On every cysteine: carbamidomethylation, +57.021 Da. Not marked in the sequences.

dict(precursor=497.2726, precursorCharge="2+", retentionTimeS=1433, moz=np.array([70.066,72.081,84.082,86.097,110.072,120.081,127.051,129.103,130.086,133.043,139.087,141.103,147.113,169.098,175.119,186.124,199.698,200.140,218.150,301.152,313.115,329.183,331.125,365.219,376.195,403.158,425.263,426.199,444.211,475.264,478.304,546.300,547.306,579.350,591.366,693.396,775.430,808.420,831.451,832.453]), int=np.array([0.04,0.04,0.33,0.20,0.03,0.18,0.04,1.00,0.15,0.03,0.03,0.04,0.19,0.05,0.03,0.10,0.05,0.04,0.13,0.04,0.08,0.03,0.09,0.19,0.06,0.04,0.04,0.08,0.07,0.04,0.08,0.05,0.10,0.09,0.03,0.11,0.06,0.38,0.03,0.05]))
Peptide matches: {"GKDNTLFAK": "99%"}
Theoretical neutral mass: 992.5291 Da
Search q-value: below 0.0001
Order not shown by the fragments: G1-K2
Assigned peaks:
  84.082 K-NH3 immonium
  86.097 L/I immonium
  120.081 F immonium
  129.103 y1-H2O
  130.086 y1-NH3
  147.113 y1
  169.098 b2-NH3
  186.124 b2
  200.140 y2-H2O
  218.150 y2
  301.152 b3
  313.115 internal DNT-H2O
  329.183 internal NTL
  331.125 internal DNT
  365.219 y3
  444.211 internal DNTL
  478.304 y4
  579.350 y5
  693.396 y6
  808.420 y7

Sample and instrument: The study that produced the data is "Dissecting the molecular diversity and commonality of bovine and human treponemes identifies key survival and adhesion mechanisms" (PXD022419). The digest was prepared with trypsin. Instrument = Q Exactive.